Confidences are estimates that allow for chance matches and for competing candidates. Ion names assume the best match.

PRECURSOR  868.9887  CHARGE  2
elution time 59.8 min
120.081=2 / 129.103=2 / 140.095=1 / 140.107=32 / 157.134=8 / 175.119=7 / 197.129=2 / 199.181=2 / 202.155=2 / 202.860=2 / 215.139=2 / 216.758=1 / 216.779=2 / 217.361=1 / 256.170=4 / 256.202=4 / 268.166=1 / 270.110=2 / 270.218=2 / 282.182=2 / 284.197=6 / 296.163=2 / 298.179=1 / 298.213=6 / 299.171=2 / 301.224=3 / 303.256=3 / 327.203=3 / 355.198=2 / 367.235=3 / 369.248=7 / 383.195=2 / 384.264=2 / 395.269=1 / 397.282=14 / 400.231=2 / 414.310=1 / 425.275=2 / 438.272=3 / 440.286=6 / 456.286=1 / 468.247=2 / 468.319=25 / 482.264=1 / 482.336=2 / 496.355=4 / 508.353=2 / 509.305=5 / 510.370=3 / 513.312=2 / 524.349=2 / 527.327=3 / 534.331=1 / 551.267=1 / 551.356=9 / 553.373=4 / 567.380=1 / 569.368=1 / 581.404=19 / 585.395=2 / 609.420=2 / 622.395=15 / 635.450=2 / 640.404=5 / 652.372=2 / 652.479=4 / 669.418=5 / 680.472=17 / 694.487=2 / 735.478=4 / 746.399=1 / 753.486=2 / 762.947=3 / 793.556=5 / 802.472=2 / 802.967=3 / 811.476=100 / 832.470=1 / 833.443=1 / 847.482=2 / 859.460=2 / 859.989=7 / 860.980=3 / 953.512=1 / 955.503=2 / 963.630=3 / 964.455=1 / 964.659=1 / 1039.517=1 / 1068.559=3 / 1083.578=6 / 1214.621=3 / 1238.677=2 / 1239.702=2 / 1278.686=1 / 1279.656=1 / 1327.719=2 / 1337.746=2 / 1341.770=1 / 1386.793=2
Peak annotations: 811.476 (y16++), 175.119 (y1), 859.989 (p-H2O++), 284.197 (int GLL), 669.418 (y6), 367.235 (int PGIV), 762.947 (y15++), 802.967 (y16-NH3++), 1068.559 (b11), 327.203 (int GIVG), 270.110 (b3), 355.198 (a4), 383.195 (b4), 652.372 (b7), 513.312 (y5), 1238.677 (y12-NH3), 400.231 (y4), 1337.746 (b13), 955.503 (y9-NH3), 282.182 (int LPA), 802.472 (y16-H2O++), 268.166 (int PGI), 482.264 (b5)
Ranking: {"DPGIVGLLTSDRLPAGR": "99%"}
Precursor error: +2.7 ppm; Share of listed intensity explained: 35%; Species: Homo sapiens; Measured neutral mass: 1735.963 Da

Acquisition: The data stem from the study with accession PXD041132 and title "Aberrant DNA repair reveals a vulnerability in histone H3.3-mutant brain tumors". Organism: Homo sapiens. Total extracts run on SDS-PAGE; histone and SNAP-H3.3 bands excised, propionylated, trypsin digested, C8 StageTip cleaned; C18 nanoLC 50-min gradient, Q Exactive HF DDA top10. Proteins were proteolysed with trypsin. Fragmentation was carried out by HCD, with Q Exactive HF as the instrument.